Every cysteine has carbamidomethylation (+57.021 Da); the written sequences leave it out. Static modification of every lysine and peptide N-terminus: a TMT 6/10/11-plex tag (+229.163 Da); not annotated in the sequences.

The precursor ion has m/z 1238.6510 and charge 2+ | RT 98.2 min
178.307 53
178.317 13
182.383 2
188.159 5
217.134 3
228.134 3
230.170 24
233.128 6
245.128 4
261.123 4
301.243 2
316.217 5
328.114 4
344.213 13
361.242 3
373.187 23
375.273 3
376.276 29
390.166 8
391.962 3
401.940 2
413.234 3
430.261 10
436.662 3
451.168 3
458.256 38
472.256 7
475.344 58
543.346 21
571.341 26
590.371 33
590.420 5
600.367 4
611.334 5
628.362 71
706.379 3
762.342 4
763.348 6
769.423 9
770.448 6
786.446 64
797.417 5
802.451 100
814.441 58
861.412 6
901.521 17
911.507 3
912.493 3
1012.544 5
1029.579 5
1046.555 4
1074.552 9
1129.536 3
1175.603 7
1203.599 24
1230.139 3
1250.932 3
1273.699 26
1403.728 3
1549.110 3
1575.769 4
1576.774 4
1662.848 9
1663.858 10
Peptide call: NNLGWPYEPFQVPDDVK
Estimated confidence: 99%
Formula: C110[13C]8H172N24[15N]2O32; Theoretical neutral mass: 2475.2840 Da; Share of listed intensity explained: 83%; Bond coverage: 13 of 16; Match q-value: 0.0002
Annotated peaks: internal PF-CO at 217.134, internal NL at 228.134, intact tag at 230.170, internal PY-CO at 233.128, internal PF at 245.128, internal PY at 261.123, a1 at 316.217, internal PDD at 328.114, b1 at 344.213, internal PFQ at 373.187, y1 at 376.276, internal PYE at 390.166, a2 at 430.261, b2 at 458.256, internal PFQV at 472.256, y2 at 475.344, a3 at 543.346, b3 at 571.341, y3 at 590.371, a4 at 600.367, b4-NH3 at 611.334, b4 at 628.362, internal PYEPFQ at 762.342, a5 at 786.446, b5-NH3 at 797.417, y5 at 802.451, b5 at 814.441, y6 at 901.521, y7-NH3 at 1012.544, y7 at 1029.579, b7 at 1074.552, a8 at 1175.603, b8 at 1203.599, parent-NH3^2 at 1230.139, y9 at 1273.699, b11 at 1575.769, b11 iso1 at 1576.774, y12 at 1662.848, y12 iso1 at 1663.858

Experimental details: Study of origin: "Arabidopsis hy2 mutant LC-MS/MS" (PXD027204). Derived from Arabidopsis thaliana. The protease used was trypsin. Fragment spectra were generated by HCD and measured on Orbitrap Fusion Lumos.